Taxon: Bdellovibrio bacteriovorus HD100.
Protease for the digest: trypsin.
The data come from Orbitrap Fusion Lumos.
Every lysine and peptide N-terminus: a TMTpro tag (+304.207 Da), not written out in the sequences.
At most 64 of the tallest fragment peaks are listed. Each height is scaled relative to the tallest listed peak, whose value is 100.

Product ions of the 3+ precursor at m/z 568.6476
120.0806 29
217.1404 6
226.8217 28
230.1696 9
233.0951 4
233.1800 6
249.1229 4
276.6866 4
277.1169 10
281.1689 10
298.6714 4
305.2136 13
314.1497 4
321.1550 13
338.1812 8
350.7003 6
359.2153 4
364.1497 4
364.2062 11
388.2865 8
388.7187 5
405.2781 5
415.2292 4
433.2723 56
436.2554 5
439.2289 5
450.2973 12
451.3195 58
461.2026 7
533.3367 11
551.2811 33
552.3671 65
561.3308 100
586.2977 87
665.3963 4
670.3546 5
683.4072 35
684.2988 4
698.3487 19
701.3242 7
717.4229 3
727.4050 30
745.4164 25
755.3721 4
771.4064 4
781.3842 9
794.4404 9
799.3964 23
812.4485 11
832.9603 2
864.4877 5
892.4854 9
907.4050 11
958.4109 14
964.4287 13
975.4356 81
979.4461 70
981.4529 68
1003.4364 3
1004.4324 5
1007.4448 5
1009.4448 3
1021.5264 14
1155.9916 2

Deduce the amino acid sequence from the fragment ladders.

The precursor, m/z 568.6476 with charge state 3+, has neutral mass 1702.921 Da.

y series | from C-terminus | start H2O + H+ (19.018):
y1 451.3195: +432.3017 = K(+304.21)
y2 552.3671: +101.0476 = T
y3 683.4072: +131.0401 = M
y4 812.4485: +129.0413 = E
Step from the final y ion to the whole peptide (MH+): 891.48 = a gap of unknown composition

b ladder (N-terminus first), start = proton (1.007):
b1 433.2723: +432.2650 = Q with the terminal +304.21
b2 561.3308: +128.0585 = Q
b4 745.4164: +184.0856 = possibly P + S (order not shown)
b5 892.4854: +147.0690 = F
b6 1021.5264: +129.0410 = E
Remainder from the last b ion to MH+ minus water: 664.39 = a gap of unknown composition

So far the sequence reads QQ[gap 184.0856]FEMTK, with masses in place of the unread parts.

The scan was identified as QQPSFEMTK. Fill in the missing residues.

184.0856 Da is PS, whose residues add up to 184.085.
Calculated mass 1702.921 Da; observed 1702.921 Da.

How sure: secure, 99%
Fragment matches: b2 561.3308, y2 552.3671, y1 451.3195, b1 433.2723, y3 683.4072, b4-H2O 727.4050, imm. F 120.0806, b4 745.4164, b6 1021.5264, whole tag 305.2136, a2 533.3367, y4 812.4485, int(FE) 277.1169, y4-H2O 794.4404, b5 892.4854, int(PSFE) 461.2026, a1 405.2781, a5 864.4877, int(SFE) 364.1497, int(FE-CO) 249.1229, int(MT) 233.0951, y3-H2O 665.3963, y2++ 276.6866, a4 717.4229